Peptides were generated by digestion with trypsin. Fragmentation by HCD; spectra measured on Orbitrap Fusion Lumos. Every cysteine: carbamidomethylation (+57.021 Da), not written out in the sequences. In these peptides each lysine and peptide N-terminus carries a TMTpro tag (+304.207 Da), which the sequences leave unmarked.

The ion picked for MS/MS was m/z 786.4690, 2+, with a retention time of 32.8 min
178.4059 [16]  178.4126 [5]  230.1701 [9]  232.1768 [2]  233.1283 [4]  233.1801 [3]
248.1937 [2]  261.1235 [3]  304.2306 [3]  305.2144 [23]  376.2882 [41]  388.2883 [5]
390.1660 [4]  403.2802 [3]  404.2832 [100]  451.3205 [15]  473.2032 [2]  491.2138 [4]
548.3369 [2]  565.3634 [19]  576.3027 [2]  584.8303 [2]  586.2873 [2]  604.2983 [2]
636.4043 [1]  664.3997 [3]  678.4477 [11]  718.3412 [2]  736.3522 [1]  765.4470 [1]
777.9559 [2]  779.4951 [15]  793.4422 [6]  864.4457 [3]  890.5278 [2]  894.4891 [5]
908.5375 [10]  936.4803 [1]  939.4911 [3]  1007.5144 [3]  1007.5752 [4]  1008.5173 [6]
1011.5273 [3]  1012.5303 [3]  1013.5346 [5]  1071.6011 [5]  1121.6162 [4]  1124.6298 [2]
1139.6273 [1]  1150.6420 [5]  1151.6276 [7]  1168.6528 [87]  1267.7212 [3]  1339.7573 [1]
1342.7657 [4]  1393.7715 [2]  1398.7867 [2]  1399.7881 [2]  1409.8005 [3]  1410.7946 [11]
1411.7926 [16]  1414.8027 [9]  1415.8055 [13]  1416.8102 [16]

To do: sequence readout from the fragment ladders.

The precursor sits at m/z 786.4690 with charge 2+, so the neutral mass is 1570.923 Da.

y ions in order from the C-terminus, measured from water plus a proton (19.018):
y1 451.3205: +432.3027 = K(+304.21)
y2 565.3634: +114.0429 = N
y3 678.4477: +113.0843 = L/I
y4 779.4951: +101.0474 = T
y5 908.5375: +129.0424 = E
y6 1071.6011: +163.0636 = Y
y7 1168.6528: +97.0517 = P
Final y -> MH+: 403.28 = V with the terminal +304.21

We read the b series from the N-terminus, starting from a proton (1.007):
b1 404.2832: +403.2759 = V with the terminal +304.21
b3 664.3997: +260.1165 = maybe L/I + M(+15.99), or P + Y; order not shown
b4 793.4422: +129.0425 = E
b5 894.4891: +101.0469 = T
b6 1007.5752: +113.0861 = L/I
b7 1121.6162: +114.0410 = N
Remaining mass between the last b ion and MH+ - H2O: 432.30 = K(+304.21)

With a calculated mass of 1570.922 Da, VPYETLNK is the matched peptide. The steps do not tell L from I, so the letters chosen there are not shown by the ladders.

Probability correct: 99%
Annotation: 233.1283 = int. PY-CO, 261.1235 = int. PY, 305.2144 = intact tag, 376.2882 = a1, 390.1660 = int. PYE, 404.2832 = b1, 451.3205 = y1, 491.2138 = int. PYET, 548.3369 = y2-NH3, 565.3634 = y2, 584.8303 = y7++, 604.2983 = int. PYETL, 636.4043 = a3, 664.3997 = b3, 678.4477 = y3, 718.3412 = int. PYETLN, 765.4470 = a4, 777.9559 = precursor-NH3++, 779.4951 = y4, 793.4422 = b4, 890.5278 = y5-H2O, 894.4891 = b5, 908.5375 = y5, 1007.5752 = b6, 1071.6011 = y6, 1121.6162 = b7, 1150.6420 = y7-H2O, 1151.6276 = y7-NH3, 1168.6528 = y7